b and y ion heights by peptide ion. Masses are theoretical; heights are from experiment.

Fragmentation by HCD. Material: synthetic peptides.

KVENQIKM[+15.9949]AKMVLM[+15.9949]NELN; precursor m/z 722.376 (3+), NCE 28
133.0608(100.0) (y1)
228.1707(6.7) (b2)
246.1448(46.7) (y2)
300.1610(2.7) (b5++)
357.2133(6.7) (b3)
471.2562(2.7) (b4)
529.7868(4.0) (b9++)
593.8343(8.0) (b10++)
599.3148(10.7) (b5)
659.3545(12.0) (b11++)
708.8887(22.7) (b12++)
712.3988(25.3) (b6)
765.4307(24.0) (b13++)
838.9484(33.3) (b14++)
840.4938(8.0) (b7)
895.9699(29.3) (b15++)
960.4912(73.3) (b16++)
969.4783(6.7) (y16++)
1017.0333(25.3) (b17++)
1019.0125(4.0) (y17++)

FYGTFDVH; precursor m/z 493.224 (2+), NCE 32
156.0768(100.0) (y1)
255.1452(45.0) (y2)
311.1390(10.0) (b2)
368.1605(4.0) (b3)
370.1721(15.0) (y3)
517.2405(14.0) (y4)
618.2882(8.0) (y5)
675.3097(57.0) (y6)
838.3730(16.0) (y7)

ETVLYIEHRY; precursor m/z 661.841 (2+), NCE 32
231.0975(19.0) (b2)
330.1660(21.0) (b3)
338.1823(8.0) (y2)
359.1876(3.0) (y5++)
440.7192(9.0) (y6++)
443.2500(6.0) (b4)
475.2412(41.0) (y3)
497.2613(8.0) (y7++)
546.7955(3.0) (y8++)
571.3036(1.0) (b9++)
597.3193(2.0) (y9++)
604.2838(37.0) (y4)
606.3134(1.0) (b5)
717.3679(65.0) (y5)
880.4312(100.0) (y6)
993.5153(62.0) (y7)
1092.5836(17.0) (y8)
1193.6313(1.0) (y9)

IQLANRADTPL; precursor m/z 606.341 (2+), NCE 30
132.1019(3.0) (y1)
229.1547(100.0) (y2)
242.1499(56.0) (b2)
330.2024(7.0) (y3)
355.2340(9.0) (b3)
441.7432(1.0) (b8++)
492.2671(3.0) (b9++)
540.7935(14.0) (b10++)
549.7988(3.0) (y10++)
696.4152(3.0) (b6)
767.4523(2.0) (b7)
786.4105(11.0) (y7)
857.4476(36.0) (y8)
882.4792(24.0) (b8)
970.5316(84.0) (y9)
983.5269(55.0) (b9)
1098.5902(5.0) (y10)

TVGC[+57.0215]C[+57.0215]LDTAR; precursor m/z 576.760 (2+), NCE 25
175.1190(2.0) (y1)
201.1234(31.0) (b2)
246.1561(2.0) (y2)
258.1448(4.0) (b3)
347.2037(4.0) (y3)
368.1763(1.0) (y6++)
418.1755(3.0) (b4)
448.1917(6.0) (y7++)
462.2307(8.0) (y4)
476.7024(22.0) (y8++)
526.2366(9.0) (y9++)
575.3148(8.0) (y5)
735.3454(20.0) (y6)
806.3171(1.0) (b7)
895.3760(7.0) (y7)
952.3975(100.0) (y8)

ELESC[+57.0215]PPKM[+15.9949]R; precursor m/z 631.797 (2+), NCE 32
175.1190(7.0) (y1)
243.1339(29.0) (b2)
322.1544(4.0) (y2)
322.6811(16.0) (y5++)
372.1765(14.0) (b3)
402.6964(8.0) (y6++)
446.2124(15.0) (y7++)
450.2493(2.0) (y3)
459.2086(5.0) (b4)
471.2235(2.0) (b8++)
510.7337(26.0) (y8++)
547.3021(13.0) (y4)
567.2758(12.0) (y9++)
619.2392(5.0) (b5)
644.3549(100.0) (y5)
804.3855(19.0) (y6)
891.4175(33.0) (y7)
1020.4601(21.0) (y8)

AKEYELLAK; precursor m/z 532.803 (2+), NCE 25
147.1128(9.0) (y1)
200.1394(38.0) (b2)
218.1499(11.0) (y2)
329.1819(12.0) (b3)
331.2340(5.0) (y3)
444.3181(6.0) (y4)
492.2453(2.0) (b4)
497.2844(32.0) (y8++)
573.3607(6.0) (y5)
621.2878(3.0) (b5)
734.3719(4.0) (b6)
736.4240(32.0) (y6)
847.4560(12.0) (b7)
865.4666(100.0) (y7)
918.4931(8.0) (b8)